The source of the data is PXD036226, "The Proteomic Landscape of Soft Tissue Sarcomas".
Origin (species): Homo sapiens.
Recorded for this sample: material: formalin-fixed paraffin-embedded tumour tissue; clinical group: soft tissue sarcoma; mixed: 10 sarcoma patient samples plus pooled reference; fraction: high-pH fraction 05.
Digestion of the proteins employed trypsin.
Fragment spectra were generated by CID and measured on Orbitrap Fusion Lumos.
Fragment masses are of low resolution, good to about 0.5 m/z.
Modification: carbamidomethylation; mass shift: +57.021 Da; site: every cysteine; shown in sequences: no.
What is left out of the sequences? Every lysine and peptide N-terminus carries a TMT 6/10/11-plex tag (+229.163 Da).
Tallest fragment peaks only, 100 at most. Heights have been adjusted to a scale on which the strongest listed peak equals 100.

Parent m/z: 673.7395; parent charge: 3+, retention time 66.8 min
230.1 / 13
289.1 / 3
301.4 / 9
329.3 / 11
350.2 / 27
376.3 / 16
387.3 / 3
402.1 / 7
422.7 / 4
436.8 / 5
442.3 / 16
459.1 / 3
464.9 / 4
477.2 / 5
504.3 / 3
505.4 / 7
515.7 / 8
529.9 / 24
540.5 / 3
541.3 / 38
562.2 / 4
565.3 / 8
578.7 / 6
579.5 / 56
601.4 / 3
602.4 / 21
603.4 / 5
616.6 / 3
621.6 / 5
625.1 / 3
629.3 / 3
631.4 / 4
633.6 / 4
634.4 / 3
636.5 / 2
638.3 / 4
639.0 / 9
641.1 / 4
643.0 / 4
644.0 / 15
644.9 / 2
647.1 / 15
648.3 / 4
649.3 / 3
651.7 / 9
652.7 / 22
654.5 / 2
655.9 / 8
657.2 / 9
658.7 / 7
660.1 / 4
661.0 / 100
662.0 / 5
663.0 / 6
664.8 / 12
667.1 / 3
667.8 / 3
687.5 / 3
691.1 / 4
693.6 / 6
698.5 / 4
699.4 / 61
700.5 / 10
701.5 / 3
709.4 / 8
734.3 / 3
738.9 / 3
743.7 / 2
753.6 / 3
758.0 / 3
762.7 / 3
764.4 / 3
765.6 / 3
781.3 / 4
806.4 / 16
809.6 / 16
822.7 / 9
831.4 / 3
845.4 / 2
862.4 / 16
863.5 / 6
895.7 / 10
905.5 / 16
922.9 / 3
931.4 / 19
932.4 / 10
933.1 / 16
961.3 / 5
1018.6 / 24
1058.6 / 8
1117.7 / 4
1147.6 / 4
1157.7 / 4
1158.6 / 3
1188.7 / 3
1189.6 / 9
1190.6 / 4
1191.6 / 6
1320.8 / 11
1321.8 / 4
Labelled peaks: none
Possible peptides: unknown